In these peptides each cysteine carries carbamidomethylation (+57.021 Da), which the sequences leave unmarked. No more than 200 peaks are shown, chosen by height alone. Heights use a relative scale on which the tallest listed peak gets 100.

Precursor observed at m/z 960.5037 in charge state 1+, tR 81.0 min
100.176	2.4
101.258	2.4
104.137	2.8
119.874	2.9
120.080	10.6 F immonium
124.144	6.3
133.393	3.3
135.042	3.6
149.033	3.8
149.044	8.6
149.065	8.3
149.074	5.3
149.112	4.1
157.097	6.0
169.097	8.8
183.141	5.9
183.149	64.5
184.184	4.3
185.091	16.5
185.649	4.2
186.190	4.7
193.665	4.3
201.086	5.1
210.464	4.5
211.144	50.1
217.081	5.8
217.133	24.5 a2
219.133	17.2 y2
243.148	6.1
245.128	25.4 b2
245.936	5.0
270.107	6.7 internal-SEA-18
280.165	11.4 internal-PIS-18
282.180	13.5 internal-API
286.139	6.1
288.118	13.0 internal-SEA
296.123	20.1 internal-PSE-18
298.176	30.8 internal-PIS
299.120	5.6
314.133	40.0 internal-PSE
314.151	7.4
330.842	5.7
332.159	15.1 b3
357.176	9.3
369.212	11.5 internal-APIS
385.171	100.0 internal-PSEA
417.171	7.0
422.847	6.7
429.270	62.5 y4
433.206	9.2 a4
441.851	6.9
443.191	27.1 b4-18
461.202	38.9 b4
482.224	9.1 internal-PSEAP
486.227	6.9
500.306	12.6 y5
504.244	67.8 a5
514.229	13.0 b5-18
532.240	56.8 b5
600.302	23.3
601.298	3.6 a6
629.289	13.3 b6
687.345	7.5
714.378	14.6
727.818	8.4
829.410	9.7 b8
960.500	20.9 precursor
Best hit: FPSEAPISL
Conf.: 0.99
Mods: none
Precursor mass error: +0.0 ppm
Intensity explained: 65%
Bonds covered: 7 of 8
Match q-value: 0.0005
Protein match: Transmembrane protein 131-like (TMEM131L, A2VDJ0)
Protein positions: 1356-1364
Precursor neutral mass: 959.496 Da
Order not shown by the fragments: F1-P2

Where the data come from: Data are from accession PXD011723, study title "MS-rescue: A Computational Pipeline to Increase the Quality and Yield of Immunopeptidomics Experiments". Sample: Homo sapiens. Protease: none. Tandem mass spectra were obtained on Orbitrap Fusion Lumos.